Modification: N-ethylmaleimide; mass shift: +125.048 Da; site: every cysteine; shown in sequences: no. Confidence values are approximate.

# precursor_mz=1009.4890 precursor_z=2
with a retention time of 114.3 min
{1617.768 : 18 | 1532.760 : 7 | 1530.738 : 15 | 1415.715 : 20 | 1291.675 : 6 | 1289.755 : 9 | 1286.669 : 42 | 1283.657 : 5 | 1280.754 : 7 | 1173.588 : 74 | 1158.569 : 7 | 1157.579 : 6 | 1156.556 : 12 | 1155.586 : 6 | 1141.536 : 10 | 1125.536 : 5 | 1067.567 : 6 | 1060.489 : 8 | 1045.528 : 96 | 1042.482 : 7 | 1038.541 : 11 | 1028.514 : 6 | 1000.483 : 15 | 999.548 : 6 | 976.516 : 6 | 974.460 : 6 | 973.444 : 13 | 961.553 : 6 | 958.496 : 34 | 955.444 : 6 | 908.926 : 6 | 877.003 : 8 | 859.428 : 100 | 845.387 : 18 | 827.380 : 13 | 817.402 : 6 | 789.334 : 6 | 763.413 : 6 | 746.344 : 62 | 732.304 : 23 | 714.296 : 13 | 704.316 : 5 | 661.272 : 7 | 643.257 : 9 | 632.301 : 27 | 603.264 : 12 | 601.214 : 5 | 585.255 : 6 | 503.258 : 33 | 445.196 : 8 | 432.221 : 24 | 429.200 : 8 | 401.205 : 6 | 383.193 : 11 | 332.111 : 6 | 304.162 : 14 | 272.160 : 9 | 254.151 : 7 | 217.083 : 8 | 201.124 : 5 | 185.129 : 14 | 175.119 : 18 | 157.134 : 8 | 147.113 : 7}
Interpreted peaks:
y1+ 175.119
y2+ 304.162
y3+ 432.221
y4+ 503.258
y5+ 632.301
y6+ 746.344
y7+ 859.428
y8+ 958.496
y9+ 1045.528
y10+ 1173.588
y11+ 1286.669
y12+ 1415.715
y13+ 1530.738
y14+ 1617.768
b2+ 185.129
b3+ 272.160
b4+ 401.205
b6+ 603.264
b7+ 732.304
b8+ 845.387
b9+ 973.444
b10+ 1060.489
y10-H2O+ 1155.586
y10-NH3+ 1156.556
b3-H2O+ 254.151
b4-H2O+ 383.193
b6-H2O+ 585.255
b7-H2O+ 714.296
b8-H2O+ 827.380
b9-H2O+ 955.444
b11-H2O+ 1141.536
a2+ 157.134
a7+ 704.316
precursor-H2O++ 1000.483
internal SE 217.083
internal ESD 332.111
internal SDEL 445.196
Top hit: LASESDELQSVLNEAQER
Certainty: 99%
Mods: none
Share of listed intensity explained: 82%
Cleavages seen: 16 of 17
From protein: Protein Aatf (Aatf, Q9VM95)
Taxon: Drosophila melanogaster

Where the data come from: The sample originates from Drosophila melanogaster. Recorded for this sample: strain: S2R+; material: cells; silac mix: Hakai knockdown (heavy) vs lacZ control knockdown (light), forward. Digestion protease: trypsin. Instrument: Q Exactive Plus (fragmentation by HCD).